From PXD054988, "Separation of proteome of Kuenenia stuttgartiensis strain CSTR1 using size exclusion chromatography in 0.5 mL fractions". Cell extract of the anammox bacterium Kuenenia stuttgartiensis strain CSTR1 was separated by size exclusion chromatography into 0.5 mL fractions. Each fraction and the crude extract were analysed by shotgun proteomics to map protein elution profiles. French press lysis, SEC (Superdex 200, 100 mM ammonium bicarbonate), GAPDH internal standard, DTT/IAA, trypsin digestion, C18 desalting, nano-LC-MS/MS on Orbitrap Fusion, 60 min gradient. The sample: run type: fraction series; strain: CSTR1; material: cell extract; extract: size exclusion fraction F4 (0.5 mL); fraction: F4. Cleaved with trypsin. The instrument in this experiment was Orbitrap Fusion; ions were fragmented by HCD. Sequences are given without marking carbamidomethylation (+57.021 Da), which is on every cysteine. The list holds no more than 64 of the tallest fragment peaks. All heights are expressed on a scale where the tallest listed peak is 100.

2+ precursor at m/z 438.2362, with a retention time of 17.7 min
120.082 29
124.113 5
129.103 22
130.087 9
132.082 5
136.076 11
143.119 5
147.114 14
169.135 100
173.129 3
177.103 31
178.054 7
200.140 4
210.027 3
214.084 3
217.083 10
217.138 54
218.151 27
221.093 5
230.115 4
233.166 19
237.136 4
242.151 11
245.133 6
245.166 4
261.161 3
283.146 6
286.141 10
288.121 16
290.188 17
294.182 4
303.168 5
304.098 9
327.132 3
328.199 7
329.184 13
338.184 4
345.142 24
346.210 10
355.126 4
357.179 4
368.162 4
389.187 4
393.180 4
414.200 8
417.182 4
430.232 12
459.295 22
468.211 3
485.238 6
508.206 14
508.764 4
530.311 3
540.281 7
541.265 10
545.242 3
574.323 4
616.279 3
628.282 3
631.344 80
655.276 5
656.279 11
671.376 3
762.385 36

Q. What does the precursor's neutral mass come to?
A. Multiplying (m/z − 1.00728) by 2 gives a neutral mass of 874.458 Da.

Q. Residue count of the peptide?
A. 8 residues in total.

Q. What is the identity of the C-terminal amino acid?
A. Lysine (K)

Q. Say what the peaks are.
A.
631.344: y6
217.138: a2
762.385: y7
218.151: y2
129.103: y1-H2O
459.295: y4
147.114: y1
329.184: y3-NH3
286.141: int GDL
346.210: y3
304.098: int MGD
130.087: y1-NH3
414.200: int GDLQ
328.199: y3-H2O
245.133: b2
357.179: int DLQ
417.182: b4
200.140: y2-H2O
389.187: a4
574.323: y5

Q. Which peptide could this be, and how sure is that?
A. LMGDLQAK [99%]